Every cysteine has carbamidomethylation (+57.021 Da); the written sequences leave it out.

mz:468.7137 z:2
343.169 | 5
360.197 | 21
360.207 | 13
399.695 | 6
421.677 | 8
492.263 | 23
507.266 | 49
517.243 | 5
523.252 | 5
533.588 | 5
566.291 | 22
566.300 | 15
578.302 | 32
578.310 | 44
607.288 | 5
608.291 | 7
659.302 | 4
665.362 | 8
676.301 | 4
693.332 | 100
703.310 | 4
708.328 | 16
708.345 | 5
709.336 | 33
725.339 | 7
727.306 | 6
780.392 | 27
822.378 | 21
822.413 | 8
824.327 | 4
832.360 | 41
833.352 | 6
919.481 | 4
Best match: NEDAFNAR, probability 99%
Modified residues: none
Precursor mass error: +3.3 ppm
Cleavages seen: 5 of 7
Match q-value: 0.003
From protein: Minor head protein (A0AB39AIH1)
Neutral mass: 935.413 Da
Fragment assignments: 360.20: y3+, 507.27: y4+, 578.30: y5+, 693.33: y6+, 822.38: y7+, 343.17: y3-NH3+, 676.30: y6-NH3+

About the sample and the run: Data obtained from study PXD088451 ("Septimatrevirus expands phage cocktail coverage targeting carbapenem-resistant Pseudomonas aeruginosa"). Digestion of the proteins employed trypsin. Acquisition was done on timsTOF HT.